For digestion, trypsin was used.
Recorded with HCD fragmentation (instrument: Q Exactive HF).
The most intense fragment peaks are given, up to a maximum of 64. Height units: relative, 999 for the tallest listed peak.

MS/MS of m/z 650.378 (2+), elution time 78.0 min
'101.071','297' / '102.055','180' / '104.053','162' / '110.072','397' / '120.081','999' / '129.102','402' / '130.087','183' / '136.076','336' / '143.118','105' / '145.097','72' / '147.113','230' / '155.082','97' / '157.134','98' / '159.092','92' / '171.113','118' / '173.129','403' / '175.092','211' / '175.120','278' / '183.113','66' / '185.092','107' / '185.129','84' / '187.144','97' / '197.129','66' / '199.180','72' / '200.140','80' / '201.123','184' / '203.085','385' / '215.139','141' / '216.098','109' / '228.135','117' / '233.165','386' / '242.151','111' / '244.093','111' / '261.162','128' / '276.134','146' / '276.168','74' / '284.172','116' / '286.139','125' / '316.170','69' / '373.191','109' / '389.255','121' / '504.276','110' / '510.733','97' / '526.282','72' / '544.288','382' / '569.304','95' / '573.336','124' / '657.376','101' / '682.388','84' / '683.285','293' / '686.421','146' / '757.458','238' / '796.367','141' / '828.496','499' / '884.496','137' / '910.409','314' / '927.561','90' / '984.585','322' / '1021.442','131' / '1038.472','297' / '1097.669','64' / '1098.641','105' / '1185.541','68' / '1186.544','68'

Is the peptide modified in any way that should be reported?
No reportable modification.

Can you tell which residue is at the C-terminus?
Residue: lysine (K).

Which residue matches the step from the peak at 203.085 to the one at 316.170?
The gap equals 113.085 and corresponds to leucine or isoleucine (L/I), which has a residue mass of 113.084.

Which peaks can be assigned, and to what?
- y(1), 147.113
- y(5), 573.336
- y(6), 686.421
- y(7), 757.458
- y(8), 828.496
- y(9), 927.561
- y(10), 984.585
- y(11), 1097.669
- b(2), 203.085
- b(3), 316.170
- b(4), 373.191
- y(1)-H2O, 129.102
- y(1)-NH3, 130.087
- a(2), 175.092
- int(GVA), 228.135
- int(ALG), 242.151
- Q immonium, 101.071
- M immonium, 104.053

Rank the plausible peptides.
* MALGVAAINQAIK (0.99)

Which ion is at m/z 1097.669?
Assignment for m/z 1097.669: y(11), i.e. the last 11 residues (LGVAAINQAIK), charge 1+.